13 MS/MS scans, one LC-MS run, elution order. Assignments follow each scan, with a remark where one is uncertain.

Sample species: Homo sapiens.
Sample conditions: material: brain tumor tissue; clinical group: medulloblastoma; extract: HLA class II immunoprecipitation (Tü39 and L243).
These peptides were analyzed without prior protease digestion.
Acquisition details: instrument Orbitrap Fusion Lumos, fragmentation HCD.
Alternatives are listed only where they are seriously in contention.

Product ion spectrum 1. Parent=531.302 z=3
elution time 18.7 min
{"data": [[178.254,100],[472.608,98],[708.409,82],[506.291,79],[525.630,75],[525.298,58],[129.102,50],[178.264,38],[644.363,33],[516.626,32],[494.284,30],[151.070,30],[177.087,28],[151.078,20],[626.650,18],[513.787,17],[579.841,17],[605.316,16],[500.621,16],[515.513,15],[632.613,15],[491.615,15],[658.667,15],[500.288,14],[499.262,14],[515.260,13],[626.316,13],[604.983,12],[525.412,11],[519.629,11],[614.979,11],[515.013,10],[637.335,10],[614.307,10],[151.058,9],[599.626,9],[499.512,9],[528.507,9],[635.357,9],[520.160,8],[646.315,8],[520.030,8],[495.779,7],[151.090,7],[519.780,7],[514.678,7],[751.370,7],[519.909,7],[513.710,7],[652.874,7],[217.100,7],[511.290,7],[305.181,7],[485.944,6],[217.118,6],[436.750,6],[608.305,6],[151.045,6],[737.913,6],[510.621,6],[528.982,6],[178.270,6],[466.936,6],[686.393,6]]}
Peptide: TGYRVRVTPKEKTG
Chance of being right: 50%
Observed mass: 1590.884 Da
Fragment matches:
* 708.409 = b12++
* 525.630 = prec-NH3+++
* 525.298 = prec-H2O+++
* 644.363 = b11++
* 177.087 = y2
* 579.841 = b10++
* 635.357 = b11-H2O++
* 305.181 = y3

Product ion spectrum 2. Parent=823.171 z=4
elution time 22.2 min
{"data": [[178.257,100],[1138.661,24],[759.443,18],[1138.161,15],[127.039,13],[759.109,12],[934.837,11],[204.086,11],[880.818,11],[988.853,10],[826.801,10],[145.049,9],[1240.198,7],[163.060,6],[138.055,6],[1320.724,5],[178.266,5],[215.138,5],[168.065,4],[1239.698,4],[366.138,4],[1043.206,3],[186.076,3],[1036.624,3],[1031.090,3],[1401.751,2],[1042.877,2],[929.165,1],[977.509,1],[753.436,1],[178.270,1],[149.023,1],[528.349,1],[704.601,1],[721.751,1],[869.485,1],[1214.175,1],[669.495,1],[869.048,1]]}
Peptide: no peptide assigned
Observed mass: 3288.655 Da

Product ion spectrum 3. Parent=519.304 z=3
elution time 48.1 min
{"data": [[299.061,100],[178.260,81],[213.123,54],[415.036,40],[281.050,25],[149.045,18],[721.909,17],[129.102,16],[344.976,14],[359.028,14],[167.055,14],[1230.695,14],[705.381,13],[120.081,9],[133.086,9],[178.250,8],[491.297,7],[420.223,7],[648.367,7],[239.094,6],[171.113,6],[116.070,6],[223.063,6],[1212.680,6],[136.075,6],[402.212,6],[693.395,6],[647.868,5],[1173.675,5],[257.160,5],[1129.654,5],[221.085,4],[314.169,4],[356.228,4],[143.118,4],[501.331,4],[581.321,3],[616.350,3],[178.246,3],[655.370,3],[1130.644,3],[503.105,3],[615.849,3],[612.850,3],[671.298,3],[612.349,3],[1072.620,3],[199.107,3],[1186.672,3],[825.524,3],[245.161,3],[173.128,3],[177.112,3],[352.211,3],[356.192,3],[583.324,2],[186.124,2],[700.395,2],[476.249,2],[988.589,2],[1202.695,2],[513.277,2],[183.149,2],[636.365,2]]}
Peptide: LGGQYLRVGKAVTPP
Chance of being right: 98%
Modified residues: none
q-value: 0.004
From protein: Poly(U)-binding-splicing factor PUF60 (PUF60, Q9UHX1)
Observed mass: 1554.890 Da
Fragment matches:
* 213.123 = y2
* 721.909 = y14++
* 171.113 = b2
* 116.070 = y1
* 136.075 = Y immonium
* 693.395 = y13++
* 314.169 = y3
* 143.118 = a2
* 1072.620 = b10
* 356.192 = b4

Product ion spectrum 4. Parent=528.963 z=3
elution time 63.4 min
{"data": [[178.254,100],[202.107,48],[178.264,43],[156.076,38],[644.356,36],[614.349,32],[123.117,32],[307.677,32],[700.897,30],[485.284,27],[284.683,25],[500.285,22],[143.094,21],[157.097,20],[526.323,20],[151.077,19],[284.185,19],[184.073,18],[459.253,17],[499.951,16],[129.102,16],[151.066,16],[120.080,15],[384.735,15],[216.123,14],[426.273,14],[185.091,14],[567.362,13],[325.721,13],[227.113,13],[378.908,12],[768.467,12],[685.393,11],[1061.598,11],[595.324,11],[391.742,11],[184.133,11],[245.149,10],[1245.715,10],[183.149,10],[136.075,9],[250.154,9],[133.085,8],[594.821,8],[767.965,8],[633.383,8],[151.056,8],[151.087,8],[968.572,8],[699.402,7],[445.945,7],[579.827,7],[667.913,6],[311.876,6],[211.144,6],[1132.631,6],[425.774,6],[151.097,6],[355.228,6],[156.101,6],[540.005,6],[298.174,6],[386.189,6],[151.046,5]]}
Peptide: SPLVSRLTLYDIAH
Chance of being right: 90%
Modified residues: none
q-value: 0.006
From protein: Malate dehydrogenase, mitochondrial (MDH2, P40926)
Observed mass: 1583.867 Da
Fragment matches:
* 156.076 = y1
* 644.356 = y11++
* 700.897 = y12++
* 500.285 = y13+++ 13C
* 157.097 = a2
* 499.951 = y13+++
* 185.091 = b2
* 227.113 = y2
* 595.324 = y10++ 13C
* 136.075 = Y immonium
* 594.821 = y10++
* 298.174 = b3

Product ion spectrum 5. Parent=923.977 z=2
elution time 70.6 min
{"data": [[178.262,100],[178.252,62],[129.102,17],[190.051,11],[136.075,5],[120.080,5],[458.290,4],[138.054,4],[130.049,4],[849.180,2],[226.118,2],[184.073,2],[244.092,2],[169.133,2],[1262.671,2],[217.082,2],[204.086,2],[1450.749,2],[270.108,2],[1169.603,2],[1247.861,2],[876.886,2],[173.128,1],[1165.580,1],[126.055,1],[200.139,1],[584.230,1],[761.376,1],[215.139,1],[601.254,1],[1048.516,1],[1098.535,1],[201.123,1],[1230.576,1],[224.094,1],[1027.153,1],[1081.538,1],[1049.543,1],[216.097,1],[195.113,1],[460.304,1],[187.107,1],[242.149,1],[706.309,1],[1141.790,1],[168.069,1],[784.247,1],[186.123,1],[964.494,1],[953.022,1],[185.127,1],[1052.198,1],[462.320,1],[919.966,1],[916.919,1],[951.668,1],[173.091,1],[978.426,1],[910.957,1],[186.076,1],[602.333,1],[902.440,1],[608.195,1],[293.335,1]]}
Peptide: unassigned
Observed mass: 1845.939 Da

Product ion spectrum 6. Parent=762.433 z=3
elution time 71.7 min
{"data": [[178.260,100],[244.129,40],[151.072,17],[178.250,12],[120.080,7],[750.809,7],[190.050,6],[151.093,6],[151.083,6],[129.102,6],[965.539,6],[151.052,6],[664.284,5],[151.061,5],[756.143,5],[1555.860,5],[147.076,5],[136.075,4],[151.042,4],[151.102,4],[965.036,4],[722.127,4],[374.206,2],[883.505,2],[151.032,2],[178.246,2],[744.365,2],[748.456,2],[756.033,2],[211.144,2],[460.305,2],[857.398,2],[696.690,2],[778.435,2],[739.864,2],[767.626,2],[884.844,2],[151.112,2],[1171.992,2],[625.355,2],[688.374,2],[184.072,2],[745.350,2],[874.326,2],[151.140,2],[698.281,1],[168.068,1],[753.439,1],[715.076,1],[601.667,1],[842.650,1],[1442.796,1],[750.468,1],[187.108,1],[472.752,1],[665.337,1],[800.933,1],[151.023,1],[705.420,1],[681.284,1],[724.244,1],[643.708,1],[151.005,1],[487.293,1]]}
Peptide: SVGEGVTKLKAGDTVIPLYIPQ
Chance of being right: 80%
Observed mass: 2284.277 Da
Fragment matches:
* 244.129 = b3
* 965.539 = b19++ 13C
* 1555.860 = b16
* 147.076 = y1
* 136.075 = Y immonium
* 965.036 = b19++
* 883.505 = b18++
* 778.435 = b16++
* 187.108 = b2

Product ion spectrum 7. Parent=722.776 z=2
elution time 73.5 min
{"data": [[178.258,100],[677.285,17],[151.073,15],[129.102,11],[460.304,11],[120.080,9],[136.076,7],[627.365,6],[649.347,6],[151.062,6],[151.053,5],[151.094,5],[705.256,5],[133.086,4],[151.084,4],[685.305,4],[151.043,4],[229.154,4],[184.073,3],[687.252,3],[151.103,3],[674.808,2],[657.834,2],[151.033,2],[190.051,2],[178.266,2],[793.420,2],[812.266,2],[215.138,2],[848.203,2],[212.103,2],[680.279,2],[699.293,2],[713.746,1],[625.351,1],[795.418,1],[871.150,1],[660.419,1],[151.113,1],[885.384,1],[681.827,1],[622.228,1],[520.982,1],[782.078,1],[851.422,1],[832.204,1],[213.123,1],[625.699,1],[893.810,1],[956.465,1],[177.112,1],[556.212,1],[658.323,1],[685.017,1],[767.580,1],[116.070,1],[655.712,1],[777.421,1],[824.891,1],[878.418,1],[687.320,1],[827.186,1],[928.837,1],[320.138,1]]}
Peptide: unidentified
Observed mass: 1443.537 Da

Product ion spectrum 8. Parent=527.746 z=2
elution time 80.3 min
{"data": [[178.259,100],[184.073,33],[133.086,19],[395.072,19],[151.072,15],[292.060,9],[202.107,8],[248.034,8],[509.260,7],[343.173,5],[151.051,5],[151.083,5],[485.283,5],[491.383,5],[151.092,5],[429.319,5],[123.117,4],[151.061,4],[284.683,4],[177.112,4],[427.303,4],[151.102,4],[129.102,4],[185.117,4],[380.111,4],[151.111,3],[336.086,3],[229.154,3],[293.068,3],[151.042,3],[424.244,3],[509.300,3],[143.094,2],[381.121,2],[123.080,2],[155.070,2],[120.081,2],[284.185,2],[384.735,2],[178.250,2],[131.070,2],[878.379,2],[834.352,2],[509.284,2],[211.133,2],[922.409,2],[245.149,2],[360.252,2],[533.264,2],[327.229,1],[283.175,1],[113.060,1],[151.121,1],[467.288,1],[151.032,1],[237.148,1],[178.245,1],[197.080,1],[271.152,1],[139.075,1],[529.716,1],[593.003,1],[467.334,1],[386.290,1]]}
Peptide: none found
Observed mass: 1053.477 Da

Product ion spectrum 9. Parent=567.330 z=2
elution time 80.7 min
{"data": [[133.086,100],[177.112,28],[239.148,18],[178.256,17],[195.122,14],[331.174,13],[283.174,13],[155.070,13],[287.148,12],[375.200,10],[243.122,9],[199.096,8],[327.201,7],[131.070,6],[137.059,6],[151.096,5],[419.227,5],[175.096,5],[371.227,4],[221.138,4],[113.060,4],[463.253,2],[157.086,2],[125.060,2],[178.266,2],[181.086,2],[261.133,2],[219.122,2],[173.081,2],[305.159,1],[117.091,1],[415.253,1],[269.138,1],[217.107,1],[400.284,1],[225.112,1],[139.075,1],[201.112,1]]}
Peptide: unknown
Observed mass: 1132.645 Da

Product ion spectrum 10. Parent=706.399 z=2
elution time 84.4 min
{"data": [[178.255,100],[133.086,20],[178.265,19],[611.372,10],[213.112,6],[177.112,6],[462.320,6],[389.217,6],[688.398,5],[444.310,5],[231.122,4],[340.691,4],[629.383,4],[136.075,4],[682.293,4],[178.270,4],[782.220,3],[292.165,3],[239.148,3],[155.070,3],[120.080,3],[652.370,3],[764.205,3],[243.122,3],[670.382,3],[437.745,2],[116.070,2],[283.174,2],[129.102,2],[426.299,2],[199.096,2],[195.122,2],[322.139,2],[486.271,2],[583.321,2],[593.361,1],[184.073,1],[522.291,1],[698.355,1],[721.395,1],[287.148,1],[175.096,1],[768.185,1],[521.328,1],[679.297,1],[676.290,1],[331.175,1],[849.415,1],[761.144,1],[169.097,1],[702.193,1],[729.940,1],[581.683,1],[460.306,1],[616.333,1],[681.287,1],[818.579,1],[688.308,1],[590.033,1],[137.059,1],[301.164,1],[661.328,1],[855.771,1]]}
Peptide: unidentified
Observed mass: 1410.783 Da

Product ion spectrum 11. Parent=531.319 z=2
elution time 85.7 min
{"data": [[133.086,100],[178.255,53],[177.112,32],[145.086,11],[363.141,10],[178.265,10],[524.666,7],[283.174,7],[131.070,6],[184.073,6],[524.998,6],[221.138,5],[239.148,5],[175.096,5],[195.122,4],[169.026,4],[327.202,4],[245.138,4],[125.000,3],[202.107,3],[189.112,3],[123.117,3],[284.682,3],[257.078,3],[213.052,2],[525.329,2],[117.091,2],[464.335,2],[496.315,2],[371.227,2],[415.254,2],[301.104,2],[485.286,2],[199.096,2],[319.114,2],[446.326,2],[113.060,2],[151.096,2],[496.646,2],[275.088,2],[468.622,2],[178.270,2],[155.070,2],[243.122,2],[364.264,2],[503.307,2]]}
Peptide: unassigned
Observed mass: 1060.623 Da

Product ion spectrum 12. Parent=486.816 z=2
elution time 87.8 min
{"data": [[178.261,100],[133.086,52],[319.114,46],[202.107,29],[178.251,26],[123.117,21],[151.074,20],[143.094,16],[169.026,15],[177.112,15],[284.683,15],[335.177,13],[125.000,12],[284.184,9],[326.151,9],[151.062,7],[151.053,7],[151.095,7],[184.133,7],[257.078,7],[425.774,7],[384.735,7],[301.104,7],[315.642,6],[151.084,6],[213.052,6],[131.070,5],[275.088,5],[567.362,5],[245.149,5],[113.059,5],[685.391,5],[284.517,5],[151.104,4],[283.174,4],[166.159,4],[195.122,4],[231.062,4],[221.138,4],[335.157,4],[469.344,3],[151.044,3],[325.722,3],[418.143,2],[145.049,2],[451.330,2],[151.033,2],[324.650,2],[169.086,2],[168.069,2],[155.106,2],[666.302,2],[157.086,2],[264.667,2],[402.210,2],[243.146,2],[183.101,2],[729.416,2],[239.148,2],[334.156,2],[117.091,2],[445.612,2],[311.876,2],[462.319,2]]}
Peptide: unidentified
Observed mass: 971.617 Da

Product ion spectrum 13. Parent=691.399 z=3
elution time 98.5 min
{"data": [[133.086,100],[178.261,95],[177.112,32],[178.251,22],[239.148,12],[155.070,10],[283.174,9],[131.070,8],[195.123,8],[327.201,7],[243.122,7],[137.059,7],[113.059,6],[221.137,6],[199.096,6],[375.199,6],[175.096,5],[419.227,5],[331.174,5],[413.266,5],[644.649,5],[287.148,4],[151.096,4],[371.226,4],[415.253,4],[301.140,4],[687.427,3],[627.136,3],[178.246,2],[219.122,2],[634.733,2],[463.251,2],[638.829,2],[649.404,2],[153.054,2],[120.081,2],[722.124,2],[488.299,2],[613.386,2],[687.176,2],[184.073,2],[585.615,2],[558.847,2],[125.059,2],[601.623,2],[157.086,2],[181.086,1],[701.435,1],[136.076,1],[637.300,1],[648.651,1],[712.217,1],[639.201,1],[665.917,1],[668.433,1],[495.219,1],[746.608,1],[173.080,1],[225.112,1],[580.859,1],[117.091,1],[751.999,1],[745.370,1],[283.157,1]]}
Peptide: no confident match
Observed mass: 2071.175 Da